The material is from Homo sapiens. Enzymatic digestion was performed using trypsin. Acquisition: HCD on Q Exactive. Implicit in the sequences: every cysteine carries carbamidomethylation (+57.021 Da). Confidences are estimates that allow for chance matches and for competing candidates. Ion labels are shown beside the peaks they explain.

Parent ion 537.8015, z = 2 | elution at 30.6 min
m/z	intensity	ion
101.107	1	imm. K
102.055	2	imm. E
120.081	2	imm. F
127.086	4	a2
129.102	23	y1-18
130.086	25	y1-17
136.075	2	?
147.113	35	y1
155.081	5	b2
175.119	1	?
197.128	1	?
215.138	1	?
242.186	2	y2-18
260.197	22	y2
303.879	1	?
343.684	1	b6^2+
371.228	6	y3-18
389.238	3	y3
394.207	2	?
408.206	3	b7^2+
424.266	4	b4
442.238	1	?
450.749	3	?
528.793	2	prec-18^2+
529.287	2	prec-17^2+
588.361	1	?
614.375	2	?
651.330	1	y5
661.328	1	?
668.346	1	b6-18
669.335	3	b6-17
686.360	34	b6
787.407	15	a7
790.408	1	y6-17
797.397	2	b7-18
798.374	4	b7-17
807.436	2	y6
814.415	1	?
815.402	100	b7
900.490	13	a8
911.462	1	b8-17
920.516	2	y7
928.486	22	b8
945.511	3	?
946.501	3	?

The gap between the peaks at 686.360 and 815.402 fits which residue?
Taking the difference yields 129.042, in agreement with glutamate (E), residue mass 129.043.

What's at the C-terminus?
Lysine, written K.

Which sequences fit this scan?
GPIRFDEIK (0.99)

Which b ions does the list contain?
b2, b4, b6, b7 and b8.

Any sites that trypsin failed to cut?
Total missed: 1 (after R4).

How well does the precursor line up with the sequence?
The m/z calculates to 537.8007, so the error is +1.4 ppm.

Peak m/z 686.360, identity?
m/z 686.360 is b6: the first 6 residues (GPIRFD), charge 1+.